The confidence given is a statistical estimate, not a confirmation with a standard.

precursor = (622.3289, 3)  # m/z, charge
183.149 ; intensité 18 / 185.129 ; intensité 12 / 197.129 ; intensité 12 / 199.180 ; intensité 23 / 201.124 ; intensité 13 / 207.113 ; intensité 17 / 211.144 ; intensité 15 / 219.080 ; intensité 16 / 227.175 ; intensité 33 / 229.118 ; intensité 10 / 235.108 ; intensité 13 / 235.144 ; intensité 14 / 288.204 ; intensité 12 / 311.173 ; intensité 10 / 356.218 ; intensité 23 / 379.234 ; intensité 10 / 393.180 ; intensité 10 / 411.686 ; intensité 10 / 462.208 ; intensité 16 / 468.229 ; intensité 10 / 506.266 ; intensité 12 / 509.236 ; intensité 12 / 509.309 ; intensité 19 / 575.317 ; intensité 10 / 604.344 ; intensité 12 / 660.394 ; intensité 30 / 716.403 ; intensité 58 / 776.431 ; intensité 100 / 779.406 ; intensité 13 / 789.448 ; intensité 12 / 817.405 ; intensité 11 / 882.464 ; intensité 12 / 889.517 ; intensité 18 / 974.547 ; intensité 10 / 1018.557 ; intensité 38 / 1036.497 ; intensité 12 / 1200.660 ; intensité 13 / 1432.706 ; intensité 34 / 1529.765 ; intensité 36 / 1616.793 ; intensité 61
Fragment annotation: y3 = 393.180 | y4 = 506.266 | y6 = 716.403 | y10 = 1200.660 | y15++ = 882.464 | b8++ = 462.208 | b9 = 1036.497
Leading candidate: TPTDIHEEIIPLLMDK - very likely, 90%
PTMs: none | Formula: C83H137N19O27S | Calculated mass: 1863.9652 Da | Share of listed intensity explained: 16% | Protein: DNA polymerase alpha catalytic subunit A (POL1, P13382) | Residues: 402-417 | Taxon: Saccharomyces cerevisiae | Measured neutral mass: 1863.965 Da | Order not fixed by the main ion series: P2-H6, P11-L12, M14-K16

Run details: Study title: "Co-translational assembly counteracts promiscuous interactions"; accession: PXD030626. Sample source (organism): Saccharomyces cerevisiae. The study asks whether structural motifs in yeast nucleoporins drive co-translational assembly of nuclear pore subcomplexes. Quantitative mass spectrometry of StrepII-tagged Nsp1 pull-downs compared complex composition between Nup57 wild-type and Nup57 mutant strains (alpha-beta domain deletion and CCS1 chimeras with Nup82). Digestion protease: trypsin. Source instrument: Orbitrap Fusion Lumos. Multiply charged fragments may be listed at their singly charged m/z, since the data were charge-deconvoluted.